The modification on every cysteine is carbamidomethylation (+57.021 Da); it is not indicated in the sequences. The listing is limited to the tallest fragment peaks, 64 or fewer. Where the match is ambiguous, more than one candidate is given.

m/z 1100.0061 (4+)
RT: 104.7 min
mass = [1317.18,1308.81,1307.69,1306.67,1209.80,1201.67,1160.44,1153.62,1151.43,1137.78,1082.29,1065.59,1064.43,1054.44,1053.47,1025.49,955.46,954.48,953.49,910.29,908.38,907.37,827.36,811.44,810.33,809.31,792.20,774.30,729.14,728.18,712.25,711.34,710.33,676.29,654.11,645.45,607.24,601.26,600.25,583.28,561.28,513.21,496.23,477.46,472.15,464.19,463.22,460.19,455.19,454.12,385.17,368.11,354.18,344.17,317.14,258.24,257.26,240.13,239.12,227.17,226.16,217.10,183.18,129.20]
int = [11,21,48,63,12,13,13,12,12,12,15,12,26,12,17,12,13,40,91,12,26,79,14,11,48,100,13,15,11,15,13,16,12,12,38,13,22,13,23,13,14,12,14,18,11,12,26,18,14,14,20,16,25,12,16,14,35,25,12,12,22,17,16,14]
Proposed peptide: SRFS(+79.97)FSDPFSNDSPLSQQQSQQQQQQPQQPQQHSTQK, probability 0.55; SRFSFSDPFSNDS(+79.97)PLSQQQSQQQQQQPQQPQQHSTQK, probability 0.15; S(+79.97)RFSFSDPFSNDSPLSQQQSQQQQQQPQQPQQHSTQK, probability 0.10; SRFSFS(+79.97)DPFSNDSPLSQQQSQQQQQQPQQPQQHSTQK, probability 0.05
From protein: Protein WHI3 (WHI3, P34761); Organism: Saccharomyces cerevisiae
Peak assignments, taking the likeliest candidate:
- y4, 463.22
- y5, 600.25
- y8, 953.49
- y8(2+), 477.46
- y11, 1306.67
- y11(2+), 654.11
- y20(2+), 1209.80
- y22(2+), 1317.18
- b6, 792.20
- b7, 907.37
- b9, 1151.43
- y2-18, 257.26
- y5-17, 583.28
- y6-18, 710.33
- y6-17, 711.34
- b2-18, 226.16
- b4-98, 460.19
- b5-98, 607.24
- b6-18, 774.30
- b7-98, 809.31
- b9-98, 1053.47
- b7(2+) or b8-98(2+), 454.12
- b7-98 M+1, 810.33
- b7 M+1, 908.38
- y8 M+1, 954.48
- y11 M+1, 1307.69

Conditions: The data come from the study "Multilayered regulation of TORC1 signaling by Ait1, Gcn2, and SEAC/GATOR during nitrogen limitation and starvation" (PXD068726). The sample material stems from Saccharomyces cerevisiae. The proteins underwent trypsin digestion. Mass spectrometer: Orbitrap Fusion Lumos. Fragment tolerance: 0.5 m/z.